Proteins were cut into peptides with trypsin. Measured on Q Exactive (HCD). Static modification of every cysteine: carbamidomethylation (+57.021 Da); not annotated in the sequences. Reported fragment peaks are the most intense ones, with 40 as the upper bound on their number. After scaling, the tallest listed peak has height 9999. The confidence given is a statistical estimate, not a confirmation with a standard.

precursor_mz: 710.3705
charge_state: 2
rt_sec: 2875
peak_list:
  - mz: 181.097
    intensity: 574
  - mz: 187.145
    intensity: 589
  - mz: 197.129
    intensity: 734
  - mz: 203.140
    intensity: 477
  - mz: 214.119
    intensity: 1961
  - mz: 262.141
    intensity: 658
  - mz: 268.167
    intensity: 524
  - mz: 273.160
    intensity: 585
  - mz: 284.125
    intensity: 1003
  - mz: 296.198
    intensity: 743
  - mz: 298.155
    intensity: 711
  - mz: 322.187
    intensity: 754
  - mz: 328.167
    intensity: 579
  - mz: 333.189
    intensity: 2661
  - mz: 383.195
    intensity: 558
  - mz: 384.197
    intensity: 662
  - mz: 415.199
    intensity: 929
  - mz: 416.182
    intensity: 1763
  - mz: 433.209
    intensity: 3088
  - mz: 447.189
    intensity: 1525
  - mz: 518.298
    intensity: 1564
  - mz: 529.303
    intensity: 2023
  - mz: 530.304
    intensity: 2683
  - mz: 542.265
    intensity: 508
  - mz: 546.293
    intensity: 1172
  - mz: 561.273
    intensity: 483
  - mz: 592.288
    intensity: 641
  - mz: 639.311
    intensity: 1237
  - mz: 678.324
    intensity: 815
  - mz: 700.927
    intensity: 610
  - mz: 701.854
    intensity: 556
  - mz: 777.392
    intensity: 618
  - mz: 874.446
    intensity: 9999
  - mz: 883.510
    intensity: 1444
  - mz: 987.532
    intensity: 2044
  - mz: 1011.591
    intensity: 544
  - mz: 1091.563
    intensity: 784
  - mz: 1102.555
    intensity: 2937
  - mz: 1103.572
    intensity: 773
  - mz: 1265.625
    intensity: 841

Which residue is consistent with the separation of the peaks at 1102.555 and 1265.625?
The spacing comes out at 163.070. That corresponds to tyrosine (Y), residue mass 163.063.

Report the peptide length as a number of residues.
12 residues in total.

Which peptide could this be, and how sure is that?
1. (+26)-KYDIPVVMDSAR	good, 85%

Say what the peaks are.
internal PV at 197.129, internal PVV at 296.198, y3 at 333.189, b3-H2O at 415.199, b3-NH3 at 416.182, b3 at 433.209, a4 at 518.298, internal PVVMD at 542.265, b4 at 546.293, y6 at 678.324, p-NH3++ at 701.854, y7 at 777.392, y8 at 874.446, y9 at 987.532, y10 at 1102.555, y11 at 1265.625

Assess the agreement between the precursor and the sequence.
Computed m/z 710.3687, giving +2.6 ppm error.

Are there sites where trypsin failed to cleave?
The count is 1, after K1.